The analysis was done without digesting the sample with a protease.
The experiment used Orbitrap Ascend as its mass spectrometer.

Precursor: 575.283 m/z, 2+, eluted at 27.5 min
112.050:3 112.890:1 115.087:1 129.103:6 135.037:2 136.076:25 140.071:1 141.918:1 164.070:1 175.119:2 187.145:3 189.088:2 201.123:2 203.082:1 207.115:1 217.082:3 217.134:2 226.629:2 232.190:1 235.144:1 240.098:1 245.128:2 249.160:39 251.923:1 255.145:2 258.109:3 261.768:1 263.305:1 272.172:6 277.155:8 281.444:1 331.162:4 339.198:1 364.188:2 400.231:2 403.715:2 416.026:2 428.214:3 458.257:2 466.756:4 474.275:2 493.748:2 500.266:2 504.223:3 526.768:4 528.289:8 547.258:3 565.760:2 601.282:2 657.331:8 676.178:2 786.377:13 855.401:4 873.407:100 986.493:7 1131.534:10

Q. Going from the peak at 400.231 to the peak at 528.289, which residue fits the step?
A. Gap: 128.058 | Match: glutamine (Q) | Residue mass: 128.059

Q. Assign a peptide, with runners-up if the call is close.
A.
1) YLSEEQQPR	0.99

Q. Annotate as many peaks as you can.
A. 136.08 immonium Y, 175.12 y1, 189.09 internal-SE-CO, 201.12 internal-LS, 217.08 internal-SE, 240.10 internal-EQ-H2O, 249.16 a2, 255.15 y2-NH3, 258.11 internal-EQ, 272.17 y2, 277.16 b2, 364.19 b3, 400.23 y3, 493.75 y8²⁺, 528.29 y4, 657.33 y5, 786.38 y6, 855.40 y7-H2O, 873.41 y7, 986.49 y8